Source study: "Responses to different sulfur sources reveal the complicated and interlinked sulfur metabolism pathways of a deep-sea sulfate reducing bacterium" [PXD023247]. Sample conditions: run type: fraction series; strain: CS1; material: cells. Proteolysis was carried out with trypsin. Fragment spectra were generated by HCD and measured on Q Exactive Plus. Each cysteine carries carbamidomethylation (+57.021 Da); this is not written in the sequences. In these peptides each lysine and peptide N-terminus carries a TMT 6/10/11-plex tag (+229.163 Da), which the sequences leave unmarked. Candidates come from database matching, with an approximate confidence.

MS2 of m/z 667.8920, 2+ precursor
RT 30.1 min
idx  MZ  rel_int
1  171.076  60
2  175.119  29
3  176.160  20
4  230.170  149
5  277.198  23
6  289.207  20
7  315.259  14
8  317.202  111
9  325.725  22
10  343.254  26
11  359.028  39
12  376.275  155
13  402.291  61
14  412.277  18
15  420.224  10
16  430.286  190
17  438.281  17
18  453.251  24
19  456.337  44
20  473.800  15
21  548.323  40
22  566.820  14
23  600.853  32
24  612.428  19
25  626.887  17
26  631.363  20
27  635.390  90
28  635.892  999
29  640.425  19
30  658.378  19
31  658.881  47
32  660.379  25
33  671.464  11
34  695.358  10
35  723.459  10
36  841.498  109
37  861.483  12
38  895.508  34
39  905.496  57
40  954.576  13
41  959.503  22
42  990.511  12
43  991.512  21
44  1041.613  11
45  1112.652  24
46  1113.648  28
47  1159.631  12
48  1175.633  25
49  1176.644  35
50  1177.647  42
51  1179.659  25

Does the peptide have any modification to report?
Yes. Modification(s): oxidation on M5.

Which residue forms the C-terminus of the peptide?
K, lysine.

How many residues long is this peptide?
Residue count: 8.

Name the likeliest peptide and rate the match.
SLPLM[+15.9949]GDK
Confidence: 99%
Other candidates: n/a

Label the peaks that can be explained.
whole tag	230.17
a1	289.21
b1	317.20
y1	376.28
a2	402.29
b2-H2O	412.28
b2	430.29
y6++	453.25
y3	548.32
a4	612.43
y4-CH4SO	631.36
precursor-CH4SO++	635.89
b4	640.43
precursor-H2O++	658.88
y4	695.36
b5-CH4SO	723.46
y6-CH4SO	841.50
b7-CH4SO	895.51
y6	905.50
y7-CH4SO	954.58
b7	959.50